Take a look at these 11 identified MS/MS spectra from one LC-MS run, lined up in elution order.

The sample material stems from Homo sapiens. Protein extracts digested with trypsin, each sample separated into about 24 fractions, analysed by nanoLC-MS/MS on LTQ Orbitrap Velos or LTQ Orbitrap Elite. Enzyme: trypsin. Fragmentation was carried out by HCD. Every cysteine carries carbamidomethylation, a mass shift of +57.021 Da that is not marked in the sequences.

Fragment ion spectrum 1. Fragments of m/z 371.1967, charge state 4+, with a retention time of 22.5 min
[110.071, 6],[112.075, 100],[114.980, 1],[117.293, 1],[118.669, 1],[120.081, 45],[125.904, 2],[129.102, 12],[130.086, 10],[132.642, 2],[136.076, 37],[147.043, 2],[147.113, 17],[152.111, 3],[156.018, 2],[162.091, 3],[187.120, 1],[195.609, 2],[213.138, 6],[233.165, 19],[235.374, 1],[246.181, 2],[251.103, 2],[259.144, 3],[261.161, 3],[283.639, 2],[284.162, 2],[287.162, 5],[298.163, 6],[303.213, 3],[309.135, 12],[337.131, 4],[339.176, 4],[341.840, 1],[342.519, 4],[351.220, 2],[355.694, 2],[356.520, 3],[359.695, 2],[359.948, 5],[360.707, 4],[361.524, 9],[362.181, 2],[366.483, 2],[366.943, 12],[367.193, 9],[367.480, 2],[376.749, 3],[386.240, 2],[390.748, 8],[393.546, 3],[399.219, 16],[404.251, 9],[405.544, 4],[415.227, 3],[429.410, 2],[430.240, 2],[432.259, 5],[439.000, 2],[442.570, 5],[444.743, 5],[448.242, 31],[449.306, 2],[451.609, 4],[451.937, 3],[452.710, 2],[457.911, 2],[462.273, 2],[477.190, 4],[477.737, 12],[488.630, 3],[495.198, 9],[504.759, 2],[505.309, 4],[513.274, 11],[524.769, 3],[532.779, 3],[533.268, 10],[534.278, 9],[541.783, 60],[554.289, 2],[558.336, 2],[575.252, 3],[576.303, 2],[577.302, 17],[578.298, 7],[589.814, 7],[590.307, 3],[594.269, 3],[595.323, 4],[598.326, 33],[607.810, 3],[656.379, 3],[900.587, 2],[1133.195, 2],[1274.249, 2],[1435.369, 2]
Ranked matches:
1) (+42.01)-PFLGHRHYERK, 0.90
Calculated monoisotopic mass: 1480.7688 Da
Bonds covered: 9 of 10
Observed mass: 1480.758 Da
Fragment assignments: 110.07 Imm-H | 112.08 a1 | 120.08 Imm-F | 129.10 y1-H2O | 130.09 y1-NH3 | 136.08 Imm-Y | 147.11 y1 | 152.11 y2++ | 233.17 internal FL-CO | 259.14 a2 | 261.16 internal FL | 298.16 y4++ | 303.21 y2 | 342.52 y7+++ | 361.52 y8+++ | 366.94 precursor-NH3++++ | 367.19 b6-NH3++ | 399.22 y9+++ | 415.23 y3-NH3 | 432.26 y3 | 444.74 y6++ | 448.24 y10+++ | 504.76 y7-NH3++ | 513.27 y7++ | 532.78 y8-H2O++ | 533.27 y8-NH3++ | 541.78 y8++ | 578.30 y4-NH3 | 589.81 y9-NH3++ | 595.32 y4 | 598.33 y9++

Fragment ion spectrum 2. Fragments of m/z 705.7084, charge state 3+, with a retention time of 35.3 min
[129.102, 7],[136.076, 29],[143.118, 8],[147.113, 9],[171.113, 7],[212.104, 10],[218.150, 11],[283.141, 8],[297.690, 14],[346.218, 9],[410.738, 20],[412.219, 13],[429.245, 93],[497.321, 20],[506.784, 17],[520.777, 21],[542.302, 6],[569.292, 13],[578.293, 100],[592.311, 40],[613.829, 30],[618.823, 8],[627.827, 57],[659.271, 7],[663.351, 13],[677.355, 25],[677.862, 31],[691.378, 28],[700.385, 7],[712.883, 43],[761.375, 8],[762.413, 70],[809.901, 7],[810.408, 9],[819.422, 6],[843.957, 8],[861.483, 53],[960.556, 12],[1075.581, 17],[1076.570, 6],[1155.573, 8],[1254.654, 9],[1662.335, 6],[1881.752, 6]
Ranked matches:
1) (+42.01)-ARVKPPEGYDVVAVYPNAK, 0.99
Calculated monoisotopic mass: 2114.1160 Da
Bonds covered: 13 of 18
Observed mass: 2114.103 Da
Fragment assignments: 129.10 y1-H2O | 136.08 Imm-Y | 143.12 internal VA-CO | 147.11 y1 | 171.11 internal VA | 212.10 internal PN | 218.15 y2 | 283.14 internal PNA | 297.69 b5++ | 346.22 b6++ | 410.74 b7++ | 412.22 y4-NH3 | 429.25 y4 | 497.32 b4 | 520.78 b9++ | 569.29 b10-H2O++ | 578.29 b10++ | 592.31 y5 | 618.82 b11-H2O++ | 627.83 b11++ | 659.27 internal PPEGYD | 677.36 b12++ | 677.86 b12++ 13C | 691.38 y6 | 712.88 b13++ | 761.38 y14++ | 762.41 y7 | 809.90 y15++ | 810.41 y15++ 13C | 843.96 b15++ | 861.48 y8 | 960.56 y9 | 1075.58 y10 | 1155.57 b10 | 1254.65 b11

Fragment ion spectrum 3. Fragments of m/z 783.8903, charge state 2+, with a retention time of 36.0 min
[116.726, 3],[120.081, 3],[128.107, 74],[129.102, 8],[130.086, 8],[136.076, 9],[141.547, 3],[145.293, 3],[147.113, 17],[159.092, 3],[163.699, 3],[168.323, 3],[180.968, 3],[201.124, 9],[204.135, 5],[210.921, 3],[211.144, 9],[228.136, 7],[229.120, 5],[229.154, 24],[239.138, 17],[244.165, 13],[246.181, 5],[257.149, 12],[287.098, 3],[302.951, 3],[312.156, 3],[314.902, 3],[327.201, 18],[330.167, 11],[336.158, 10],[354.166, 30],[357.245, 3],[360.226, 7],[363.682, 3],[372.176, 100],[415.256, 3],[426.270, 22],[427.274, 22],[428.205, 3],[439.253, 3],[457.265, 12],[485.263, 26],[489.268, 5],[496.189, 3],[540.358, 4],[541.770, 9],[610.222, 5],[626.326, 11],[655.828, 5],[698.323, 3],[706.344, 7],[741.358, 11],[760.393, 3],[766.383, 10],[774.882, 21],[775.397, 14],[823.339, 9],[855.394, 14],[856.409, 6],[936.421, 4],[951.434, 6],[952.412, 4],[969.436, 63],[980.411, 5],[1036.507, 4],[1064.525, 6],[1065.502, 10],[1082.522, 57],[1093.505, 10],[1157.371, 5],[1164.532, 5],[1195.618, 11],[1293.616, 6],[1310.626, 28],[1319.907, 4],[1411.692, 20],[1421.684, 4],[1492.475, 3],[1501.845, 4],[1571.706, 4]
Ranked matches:
1) (+42.01)-LTDIINNDHENVK, 0.99
Calculated monoisotopic mass: 1565.7686 Da
Bonds covered: 12 of 12
Observed mass: 1565.766 Da
Fragment assignments: 128.11 a1 | 129.10 y1-H2O | 130.09 y1-NH3 | 147.11 y1 | 201.12 internal DI-CO | 228.14 internal IN | 229.12 internal DI | 229.15 a2 | 239.14 b2-H2O | 246.18 y2 | 257.15 b2 | 312.16 internal TDI-H2O | 330.17 internal TDI | 354.17 b3-H2O | 360.23 y3 | 372.18 b3 | 428.21 y7++ | 457.27 a4 | 485.26 b4 | 489.27 y4 | 541.77 y9++ | 626.33 y5 | 655.83 y11++ | 706.34 y12++ | 741.36 y6 | 774.88 precursor-H2O++ | 855.39 y7 | 951.43 y8-H2O | 952.41 y8-NH3 | 969.44 y8 | 1064.53 y9-H2O | 1065.50 y9-NH3 | 1082.52 y9 | 1195.62 y10 | 1293.62 y11-NH3 | 1310.63 y11 | 1411.69 y12

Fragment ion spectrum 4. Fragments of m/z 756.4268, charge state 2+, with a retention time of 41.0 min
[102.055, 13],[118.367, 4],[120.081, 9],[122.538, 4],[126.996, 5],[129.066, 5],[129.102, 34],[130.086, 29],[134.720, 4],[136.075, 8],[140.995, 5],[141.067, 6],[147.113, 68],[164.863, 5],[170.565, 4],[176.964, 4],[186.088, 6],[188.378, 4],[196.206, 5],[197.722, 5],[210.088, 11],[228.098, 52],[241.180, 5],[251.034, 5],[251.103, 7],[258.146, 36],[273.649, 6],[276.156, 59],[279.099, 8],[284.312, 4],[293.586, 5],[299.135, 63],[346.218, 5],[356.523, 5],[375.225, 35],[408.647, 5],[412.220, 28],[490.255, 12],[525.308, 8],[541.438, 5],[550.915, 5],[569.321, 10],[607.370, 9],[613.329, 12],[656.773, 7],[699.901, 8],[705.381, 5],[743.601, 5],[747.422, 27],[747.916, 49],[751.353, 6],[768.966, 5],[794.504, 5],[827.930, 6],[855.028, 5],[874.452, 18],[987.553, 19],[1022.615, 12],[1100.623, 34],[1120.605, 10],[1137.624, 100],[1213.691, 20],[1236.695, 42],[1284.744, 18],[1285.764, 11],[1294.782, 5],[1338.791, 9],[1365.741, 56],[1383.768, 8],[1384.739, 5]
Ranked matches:
1) (+42.01)-ANALLIREVDVEK, 0.99
Calculated monoisotopic mass: 1510.8355 Da
Bonds covered: 11 of 12
Observed mass: 1510.839 Da
Fragment assignments: 102.06 Imm-E | 129.10 y1-H2O | 130.09 y1-NH3 | 147.11 y1 | 186.09 internal NA | 210.09 b2-H2O | 228.10 b2 | 258.15 y2-H2O | 276.16 y2 | 299.14 b3 | 375.23 y3 | 412.22 b4 | 490.26 y4 | 525.31 b5 | 569.32 b10++ | 607.37 y10++ | 699.90 y12++ | 747.42 precursor-H2O++ | 747.92 precursor-NH3++ | 794.50 b7 | 874.45 y7 | 987.55 y8 | 1022.62 b9 | 1100.62 y9 | 1120.61 b10-NH3 | 1137.62 b10 | 1236.70 b11 | 1284.74 y11 | 1365.74 b12

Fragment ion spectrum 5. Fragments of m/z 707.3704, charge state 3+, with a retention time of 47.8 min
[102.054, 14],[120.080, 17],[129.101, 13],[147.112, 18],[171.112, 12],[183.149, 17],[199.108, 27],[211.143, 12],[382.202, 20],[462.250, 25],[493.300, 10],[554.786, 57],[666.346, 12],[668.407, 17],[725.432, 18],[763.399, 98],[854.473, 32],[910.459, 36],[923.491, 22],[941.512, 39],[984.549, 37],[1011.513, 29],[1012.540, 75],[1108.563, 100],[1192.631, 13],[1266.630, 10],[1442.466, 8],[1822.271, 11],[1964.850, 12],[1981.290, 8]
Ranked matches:
1) LRGILDGESAPTFPESFGVK, 0.99
Calculated monoisotopic mass: 2119.0950 Da
Bonds covered: 10 of 19
Observed mass: 2119.089 Da
Fragment assignments: 102.05 Imm-E | 120.08 Imm-F | 129.10 y1-H2O | 147.11 y1 | 171.11 internal GI | 199.11 internal PT | 382.20 y7++ | 462.25 b9-H2O++ | 554.79 y10++ | 666.35 y6 | 668.41 b6 | 725.43 b7 | 763.40 y7 | 854.47 b8 | 910.46 y8 | 923.49 b9-H2O | 941.51 b9 | 984.55 a10 | 1011.51 y9 | 1012.54 b10 | 1108.56 y10 | 1192.63 b12-H2O | 1266.63 y12

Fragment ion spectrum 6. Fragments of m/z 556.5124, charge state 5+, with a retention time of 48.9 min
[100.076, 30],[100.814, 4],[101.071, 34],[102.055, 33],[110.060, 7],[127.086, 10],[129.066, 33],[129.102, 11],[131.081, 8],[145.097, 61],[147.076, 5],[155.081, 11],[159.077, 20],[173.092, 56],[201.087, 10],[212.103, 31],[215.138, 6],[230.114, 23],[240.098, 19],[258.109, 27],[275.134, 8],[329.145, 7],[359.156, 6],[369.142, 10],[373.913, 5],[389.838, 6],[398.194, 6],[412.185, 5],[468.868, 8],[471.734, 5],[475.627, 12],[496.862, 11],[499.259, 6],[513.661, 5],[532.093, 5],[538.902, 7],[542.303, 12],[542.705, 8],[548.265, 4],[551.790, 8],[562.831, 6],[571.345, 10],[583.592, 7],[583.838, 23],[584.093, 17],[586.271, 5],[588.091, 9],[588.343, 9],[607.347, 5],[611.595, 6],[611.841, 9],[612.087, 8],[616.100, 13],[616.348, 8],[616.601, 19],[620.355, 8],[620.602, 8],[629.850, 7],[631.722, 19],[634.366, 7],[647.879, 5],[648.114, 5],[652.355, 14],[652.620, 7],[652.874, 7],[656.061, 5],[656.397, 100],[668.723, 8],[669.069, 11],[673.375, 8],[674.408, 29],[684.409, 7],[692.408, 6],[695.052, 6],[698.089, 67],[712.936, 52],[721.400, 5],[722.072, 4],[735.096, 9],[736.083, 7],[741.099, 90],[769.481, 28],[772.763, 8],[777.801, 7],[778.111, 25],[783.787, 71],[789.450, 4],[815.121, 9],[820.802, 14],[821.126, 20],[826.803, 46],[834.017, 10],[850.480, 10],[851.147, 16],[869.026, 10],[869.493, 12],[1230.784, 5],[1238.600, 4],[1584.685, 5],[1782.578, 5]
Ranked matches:
1) ATGAEQEAQRAQLLGLIQRVVRENK, 0.99
Calculated monoisotopic mass: 2777.5260 Da
Bonds covered: 15 of 24
Observed mass: 2777.526 Da
Fragment assignments: 101.07 Imm-Q | 102.06 Imm-E | 129.07 internal GA | 129.10 y1-H2O | 131.08 y2++ | 145.10 a2 | 155.08 b2-H2O | 159.08 internal TG | 173.09 b2 | 201.09 internal AE | 212.10 b3-H2O | 230.11 b3 | 240.10 internal EQ-H2O | 258.11 internal EQ | 329.15 internal AEQ | 359.16 internal TGAE | 412.19 b5-H2O | 475.63 y12+++ | 499.26 internal VREN | 542.30 y24^5 | 548.27 b11-H2O++ | 562.83 y9-NH3++ | 571.35 y9++ | 631.72 y16+++ | 647.88 y11-NH3++ | 656.40 y11++ | 674.41 y17+++ | 698.09 y18+++ | 712.94 y12++ | 741.10 y19+++ | 769.48 y13++ | 783.79 y20+++ | 826.80 y21+++ | 850.48 y22+++ | 869.03 y15++ | 869.49 y23+++

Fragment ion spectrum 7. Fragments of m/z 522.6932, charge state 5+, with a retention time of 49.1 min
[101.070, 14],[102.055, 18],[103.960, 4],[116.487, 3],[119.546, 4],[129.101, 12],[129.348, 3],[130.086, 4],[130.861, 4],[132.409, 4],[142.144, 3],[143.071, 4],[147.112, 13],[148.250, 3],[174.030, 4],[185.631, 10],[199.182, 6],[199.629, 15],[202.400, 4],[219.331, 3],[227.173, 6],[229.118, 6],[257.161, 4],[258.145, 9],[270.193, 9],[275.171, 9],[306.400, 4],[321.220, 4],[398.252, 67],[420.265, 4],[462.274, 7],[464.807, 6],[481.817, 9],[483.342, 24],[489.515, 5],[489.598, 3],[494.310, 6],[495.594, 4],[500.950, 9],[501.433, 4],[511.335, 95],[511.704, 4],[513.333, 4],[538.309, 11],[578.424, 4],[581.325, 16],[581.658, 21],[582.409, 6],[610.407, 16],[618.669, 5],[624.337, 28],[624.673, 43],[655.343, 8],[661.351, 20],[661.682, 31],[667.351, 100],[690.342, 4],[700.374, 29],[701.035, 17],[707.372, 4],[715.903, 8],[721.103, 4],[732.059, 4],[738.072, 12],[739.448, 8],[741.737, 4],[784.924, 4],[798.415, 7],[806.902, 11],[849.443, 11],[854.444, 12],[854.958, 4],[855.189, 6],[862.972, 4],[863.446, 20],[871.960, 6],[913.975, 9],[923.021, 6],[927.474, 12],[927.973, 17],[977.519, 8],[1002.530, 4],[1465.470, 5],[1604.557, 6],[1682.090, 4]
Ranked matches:
1) RIQLVEEELDRAQERLATALQK, 0.90
Calculated monoisotopic mass: 2608.4297 Da
Bonds covered: 10 of 21
Observed mass: 2608.430 Da
Fragment assignments: 101.07 Imm-Q | 102.06 Imm-E | 129.10 y1-H2O | 130.09 y1-NH3 | 147.11 y1 | 199.63 b3++ | 229.12 internal VE | 257.16 y2-H2O | 258.15 y2-NH3 | 270.19 b2 | 275.17 y2 | 398.25 b3 | 462.27 y12+++ | 483.34 a4 | 494.31 b4-NH3 | 511.34 b4 | 538.31 y14+++ | 581.33 y15+++ | 581.66 y15+++ 13C | 582.41 a5 | 610.41 b5 | 624.34 y16+++ | 624.67 y16+++ 13C | 667.35 y17+++ | 700.37 y18+++ | 738.07 y19+++ | 739.45 b6 | 862.97 y15-NH3++

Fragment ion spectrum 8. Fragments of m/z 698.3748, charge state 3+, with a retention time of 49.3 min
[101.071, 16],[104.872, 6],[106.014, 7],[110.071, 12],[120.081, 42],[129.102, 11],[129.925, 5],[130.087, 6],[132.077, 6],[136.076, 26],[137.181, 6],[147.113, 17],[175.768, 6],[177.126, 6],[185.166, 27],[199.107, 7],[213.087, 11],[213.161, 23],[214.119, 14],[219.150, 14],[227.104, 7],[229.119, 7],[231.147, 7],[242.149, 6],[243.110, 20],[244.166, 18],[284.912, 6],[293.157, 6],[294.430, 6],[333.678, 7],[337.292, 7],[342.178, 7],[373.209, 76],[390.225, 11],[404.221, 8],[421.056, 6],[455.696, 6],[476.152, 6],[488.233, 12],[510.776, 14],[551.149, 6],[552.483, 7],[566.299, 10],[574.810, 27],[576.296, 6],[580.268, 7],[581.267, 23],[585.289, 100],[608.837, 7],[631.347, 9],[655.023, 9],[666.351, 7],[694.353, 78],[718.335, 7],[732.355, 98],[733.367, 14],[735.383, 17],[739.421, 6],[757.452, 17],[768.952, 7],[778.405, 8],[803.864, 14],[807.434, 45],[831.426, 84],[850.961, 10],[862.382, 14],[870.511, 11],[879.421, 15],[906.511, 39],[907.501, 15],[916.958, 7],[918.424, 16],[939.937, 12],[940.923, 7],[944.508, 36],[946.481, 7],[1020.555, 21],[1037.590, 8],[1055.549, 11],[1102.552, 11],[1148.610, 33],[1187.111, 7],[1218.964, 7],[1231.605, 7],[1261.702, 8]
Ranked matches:
1) IDTHNIIVNQLVFPDPEK picked at isotope +1, 0.90
Calculated monoisotopic mass: 2091.1001 Da
Bonds covered: 13 of 17
Observed mass: 2092.103 Da (M+1 peak)
Fragment assignments: 101.07 Imm-Q | 110.07 Imm-H | 120.08 Imm-F | 129.10 y1-H2O | 130.09 y1-NH3 | 147.11 y1 | 185.17 internal IV-CO | 199.11 internal PE-CO | 213.09 internal PD | 213.16 internal IV | 214.12 internal VN | 227.10 internal PE | 229.12 b2 | 242.15 internal QL | 243.11 internal NQ | 342.18 internal VNQ | 373.21 y3 | 404.22 b7++ | 488.23 y4 | 510.78 b9++ | 566.30 b10-NH3++ | 574.81 b10++ | 581.27 b5 | 585.29 y5 | 631.35 b11++ | 694.35 b6 | 732.36 y6 | 807.43 b7 | 831.43 y7 | 906.51 b8 | 944.51 y8 | 1020.56 b9 | 1055.55 y9-NH3 | 1148.61 b10 | 1261.70 b11

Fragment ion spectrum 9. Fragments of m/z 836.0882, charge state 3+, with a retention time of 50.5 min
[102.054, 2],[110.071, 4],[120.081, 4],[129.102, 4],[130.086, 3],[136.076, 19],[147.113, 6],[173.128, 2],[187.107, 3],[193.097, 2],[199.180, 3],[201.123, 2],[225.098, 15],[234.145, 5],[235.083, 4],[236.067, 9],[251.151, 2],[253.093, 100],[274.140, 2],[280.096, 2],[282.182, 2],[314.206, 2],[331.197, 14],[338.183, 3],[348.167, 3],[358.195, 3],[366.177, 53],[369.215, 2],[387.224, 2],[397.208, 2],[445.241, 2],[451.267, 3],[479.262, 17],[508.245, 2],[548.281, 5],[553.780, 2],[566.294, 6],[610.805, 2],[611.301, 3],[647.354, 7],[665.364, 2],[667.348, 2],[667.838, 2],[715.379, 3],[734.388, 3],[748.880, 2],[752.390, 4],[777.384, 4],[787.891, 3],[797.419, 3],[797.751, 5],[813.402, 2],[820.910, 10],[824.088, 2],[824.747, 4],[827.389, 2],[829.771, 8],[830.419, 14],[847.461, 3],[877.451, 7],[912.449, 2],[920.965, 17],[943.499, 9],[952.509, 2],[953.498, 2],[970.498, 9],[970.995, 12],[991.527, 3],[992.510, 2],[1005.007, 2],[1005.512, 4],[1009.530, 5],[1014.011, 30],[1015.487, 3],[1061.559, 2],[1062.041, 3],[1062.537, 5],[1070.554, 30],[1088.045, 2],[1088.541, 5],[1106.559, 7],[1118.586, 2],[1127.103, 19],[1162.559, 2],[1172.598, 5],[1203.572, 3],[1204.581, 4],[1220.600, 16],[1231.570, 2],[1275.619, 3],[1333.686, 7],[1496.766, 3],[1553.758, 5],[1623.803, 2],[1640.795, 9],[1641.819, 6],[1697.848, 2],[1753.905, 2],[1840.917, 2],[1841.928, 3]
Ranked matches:
1) DHLLSVSLSGYINYLDRNNPSK picked at isotope +1, 0.90
Calculated monoisotopic mass: 2504.2660 Da
Bonds covered: 20 of 21
Observed mass: 2505.243 Da (M+1 peak)
Fragment assignments: 110.07 Imm-H | 129.10 y1-H2O | 130.09 y1-NH3 | 136.08 Imm-Y | 147.11 y1 | 173.13 internal LS-CO | 187.11 internal SV | 201.12 internal LS | 225.10 a2 | 234.15 y2 | 235.08 b2-H2O | 251.15 internal HL | 253.09 b2 | 274.14 internal SVS | 314.21 internal LLS | 331.20 y3 | 338.18 a3 | 348.17 b3-H2O | 358.20 y6++ | 366.18 b3 | 387.22 internal LSVS | 445.24 y4 | 451.27 a4 | 479.26 b4 | 548.28 b5-H2O | 553.78 y9++ | 566.29 b5 | 610.81 y10++ | 611.30 y10++ 13C | 647.35 b6-H2O | 665.36 b6 | 667.35 y11++ | 715.38 y6 | 734.39 b7-H2O | 748.88 y12++ | 752.39 b7 | 777.38 y13++ | 797.42 y21+++ | 797.75 y21+++ 13C | 820.91 y14++ | 830.42 y7 | 847.46 b8-H2O | 877.45 y15++ | 912.45 y16-NH3++ | 920.97 y16++ | 943.50 y8 | 952.51 b9 | 970.50 y17++ | 971.00 y17++ 13C | 991.53 b10-H2O | 1005.01 y18-H2O++ | 1005.51 y18-NH3++ | 1009.53 b10 | 1014.01 y18++ | 1061.56 y19-H2O++ | 1062.04 y19-NH3++ | 1062.54 y19-NH3++ 13C | 1070.55 y19++ | 1088.05 b19++ | 1088.54 y9-H2O | 1106.56 y9 | 1118.59 y20-NH3++ | 1127.10 y20++ | 1172.60 b11 | 1203.57 y10-NH3 | 1204.58 y10-NH3 13C | 1220.60 y10 | 1333.69 y11 | 1496.77 y12 | 1553.76 y13 | 1640.80 y14 | 1753.91 y15 | 1840.92 y16 | 1841.93 y16 13C

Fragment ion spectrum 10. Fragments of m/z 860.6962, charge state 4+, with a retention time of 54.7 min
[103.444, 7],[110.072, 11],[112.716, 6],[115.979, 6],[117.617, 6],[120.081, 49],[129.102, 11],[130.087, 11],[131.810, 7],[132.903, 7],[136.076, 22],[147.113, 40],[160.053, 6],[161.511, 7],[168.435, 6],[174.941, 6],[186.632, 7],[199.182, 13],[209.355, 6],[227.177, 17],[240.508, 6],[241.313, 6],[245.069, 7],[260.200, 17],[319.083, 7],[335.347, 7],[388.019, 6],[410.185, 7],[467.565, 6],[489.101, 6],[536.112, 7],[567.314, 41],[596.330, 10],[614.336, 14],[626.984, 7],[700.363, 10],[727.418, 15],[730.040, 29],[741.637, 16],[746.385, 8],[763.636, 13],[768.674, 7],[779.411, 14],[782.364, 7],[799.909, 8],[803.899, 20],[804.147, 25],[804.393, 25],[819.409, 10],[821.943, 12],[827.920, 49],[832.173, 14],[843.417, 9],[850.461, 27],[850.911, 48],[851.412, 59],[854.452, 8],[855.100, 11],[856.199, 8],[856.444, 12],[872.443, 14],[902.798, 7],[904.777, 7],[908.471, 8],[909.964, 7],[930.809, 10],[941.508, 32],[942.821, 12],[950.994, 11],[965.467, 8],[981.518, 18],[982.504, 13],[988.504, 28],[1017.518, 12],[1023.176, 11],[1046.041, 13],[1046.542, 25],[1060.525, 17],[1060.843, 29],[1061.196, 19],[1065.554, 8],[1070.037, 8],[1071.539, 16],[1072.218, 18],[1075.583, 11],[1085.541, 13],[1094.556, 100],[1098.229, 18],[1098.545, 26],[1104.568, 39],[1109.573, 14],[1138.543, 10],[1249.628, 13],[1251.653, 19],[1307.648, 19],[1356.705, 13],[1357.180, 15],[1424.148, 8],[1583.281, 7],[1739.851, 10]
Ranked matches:
1) ILYSHLVDYFPEFDGPQRDAQAAREFILK picked at isotope +1, 0.90
Calculated monoisotopic mass: 3437.7408 Da
Bonds covered: 14 of 28
Observed mass: 3438.756 Da (M+1 peak)
Fragment assignments: 110.07 Imm-H | 120.08 Imm-F | 129.10 y1-H2O | 130.09 y1-NH3 | 136.08 Imm-Y | 147.11 y1 | 199.18 a2 | 227.18 b2 | 260.20 y2 | 567.31 y15+++ | 596.33 b5-H2O | 614.34 b5 | 727.42 b6 | 730.04 y19+++ | 803.90 b13-H2O++ | 821.94 y14++ | 832.17 y28++++ | 850.46 y15++ | 856.20 precursor-NH3++++ | 856.44 precursor-NH3++++ 13C | 904.78 y23+++ | 930.81 b24+++ | 941.51 b8 | 981.52 y17++ | 1046.04 y18++ | 1046.54 y18++ 13C | 1060.53 b27+++ | 1071.54 y27+++ | 1085.54 y19-H2O++ | 1094.56 y19++ | 1098.23 b28+++ | 1104.57 b9 | 1138.54 b19-NH3++ | 1249.63 y21++ | 1251.65 b10 | 1739.85 b14

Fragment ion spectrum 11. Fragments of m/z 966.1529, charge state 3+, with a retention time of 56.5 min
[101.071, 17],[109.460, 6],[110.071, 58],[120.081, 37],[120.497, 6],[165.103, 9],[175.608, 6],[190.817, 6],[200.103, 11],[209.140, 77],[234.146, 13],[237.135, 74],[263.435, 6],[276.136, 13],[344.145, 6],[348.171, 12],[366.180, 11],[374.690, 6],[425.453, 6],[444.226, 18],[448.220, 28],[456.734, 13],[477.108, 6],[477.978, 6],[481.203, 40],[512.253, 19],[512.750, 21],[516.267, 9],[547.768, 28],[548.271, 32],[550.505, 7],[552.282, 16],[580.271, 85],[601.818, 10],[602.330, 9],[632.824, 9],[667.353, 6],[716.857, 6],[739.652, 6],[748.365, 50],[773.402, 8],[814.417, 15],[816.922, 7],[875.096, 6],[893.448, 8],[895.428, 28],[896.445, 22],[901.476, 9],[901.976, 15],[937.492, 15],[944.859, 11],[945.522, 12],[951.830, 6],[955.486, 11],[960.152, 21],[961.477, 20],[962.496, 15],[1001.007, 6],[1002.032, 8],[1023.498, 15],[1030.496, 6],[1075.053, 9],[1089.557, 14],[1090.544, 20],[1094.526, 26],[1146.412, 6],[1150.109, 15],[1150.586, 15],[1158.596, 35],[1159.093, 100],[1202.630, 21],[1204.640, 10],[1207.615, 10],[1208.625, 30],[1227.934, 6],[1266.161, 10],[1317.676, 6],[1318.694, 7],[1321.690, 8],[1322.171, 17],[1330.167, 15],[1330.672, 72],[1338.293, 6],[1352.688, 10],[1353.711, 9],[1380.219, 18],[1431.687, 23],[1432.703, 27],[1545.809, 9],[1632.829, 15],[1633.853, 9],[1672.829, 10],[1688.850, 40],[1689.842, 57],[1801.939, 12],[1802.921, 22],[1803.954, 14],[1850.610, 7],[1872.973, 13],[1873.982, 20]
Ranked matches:
1) HVEDVPAFQALGSLN(+0.98)DLQFFRYNSK, 0.90
Calculated monoisotopic mass: 2895.4192 Da
Bonds covered: 20 of 24
Observed mass: 2895.437 Da
Fragment assignments: 101.07 Imm-Q | 110.07 Imm-H | 120.08 Imm-F | 200.10 internal QA | 209.14 a2 | 234.15 y2 | 237.14 b2 | 276.14 internal FQ | 344.15 internal VED | 348.17 b3-H2O | 366.18 b3 | 374.69 b7++ | 444.23 internal PAFQ | 448.22 b8++ | 481.20 b4 | 512.25 b9++ | 547.77 b10++ | 548.27 b10++ 13C | 552.28 a5 | 580.27 b5 | 601.82 y9++ | 632.82 b12++ | 667.35 y5 | 716.86 y11++ | 748.37 b7 | 773.40 y12++ | 814.42 y6 | 816.92 y13++ | 893.45 y15-NH3++ | 895.43 b8 | 901.98 y15++ | 937.49 y16++ | 960.15 precursor-H2O+++ | 961.48 y7 | 1023.50 b9 | 1075.05 y18++ | 1089.56 y8 | 1094.53 b10 | 1150.11 y20-H2O++ | 1150.59 y20-NH3++ | 1159.09 y20++ | 1202.63 y9 | 1207.62 b11 | 1208.63 y21++ | 1266.16 y22++ | 1317.68 y10 | 1322.17 y23-NH3++ | 1330.67 y23++ | 1380.22 y24++ | 1432.70 y11 | 1545.81 y12 | 1632.83 y13 | 1672.83 y14-NH3 | 1689.84 y14 | 1802.92 y15 | 1873.98 y16